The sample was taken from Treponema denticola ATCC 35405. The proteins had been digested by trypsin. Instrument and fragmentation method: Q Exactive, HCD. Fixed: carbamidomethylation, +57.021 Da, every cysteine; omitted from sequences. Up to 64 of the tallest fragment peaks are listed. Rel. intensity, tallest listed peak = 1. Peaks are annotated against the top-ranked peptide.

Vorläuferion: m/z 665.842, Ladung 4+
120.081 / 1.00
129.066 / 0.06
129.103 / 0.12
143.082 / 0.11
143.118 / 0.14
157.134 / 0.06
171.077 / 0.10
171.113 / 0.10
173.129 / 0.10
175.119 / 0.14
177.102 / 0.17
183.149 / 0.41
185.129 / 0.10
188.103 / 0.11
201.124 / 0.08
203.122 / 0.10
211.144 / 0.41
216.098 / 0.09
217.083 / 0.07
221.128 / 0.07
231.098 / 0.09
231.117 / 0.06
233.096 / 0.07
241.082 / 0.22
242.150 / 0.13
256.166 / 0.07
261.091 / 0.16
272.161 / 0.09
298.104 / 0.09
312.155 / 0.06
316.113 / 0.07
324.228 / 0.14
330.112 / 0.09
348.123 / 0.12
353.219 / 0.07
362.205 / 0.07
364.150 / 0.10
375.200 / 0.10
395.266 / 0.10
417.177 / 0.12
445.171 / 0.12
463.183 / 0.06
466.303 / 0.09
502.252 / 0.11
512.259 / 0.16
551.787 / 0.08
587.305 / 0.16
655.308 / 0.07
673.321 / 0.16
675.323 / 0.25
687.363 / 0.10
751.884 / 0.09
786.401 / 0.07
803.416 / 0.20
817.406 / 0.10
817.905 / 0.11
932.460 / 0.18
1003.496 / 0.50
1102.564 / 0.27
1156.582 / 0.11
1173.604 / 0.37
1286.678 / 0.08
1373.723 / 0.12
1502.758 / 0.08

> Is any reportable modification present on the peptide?
No, nothing to report.

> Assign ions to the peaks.
y1 175.12, y3 375.20, y3(2+) 188.10, y4 512.26, y5 675.32, y6 803.42, y7 932.46, y8 1003.50, y8(2+) 502.25, y9 1102.56, y9(2+) 551.79, y10 1173.60, y10(2+) 587.31, y11 1286.68, y12 1373.72, y12(2+) 687.36, y13 1502.76, y13(2+) 751.88, y14(2+) 817.41, b3 316.11, b4 463.18, b6 673.32, b7 786.40, y10-NH3 1156.58, b2-H2O 241.08, b3-H2O 298.10, b4-H2O 445.17, b6-H2O 655.31, a2 231.10, internal AA 143.08, internal AV-CO 143.12, internal IA-CO 157.13, internal AV 171.11, internal SI-CO 173.13, internal PL-CO 183.15, internal IA 185.13, internal SI 201.12, internal VM-CO 203.12, internal PL 211.14, internal ES 217.08, internal VM 231.12, internal ME-CO 233.10, internal AAV 242.15, internal IAA 256.17, internal ME 261.09, internal SIA 272.16, internal PLI 324.23, internal MES-H2O 330.11, internal MES 348.12, internal PLIA 395.27, internal PLIAA 466.30, imm F 120.08, y14(2+) iso1 817.91

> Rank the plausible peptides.
#1 EEGFPLIAAVMESIAVAEKYHAER (prob. 0.99)

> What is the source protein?
Rubrerythrin (TDE_0434, Q73QK9), residues 111 to 134.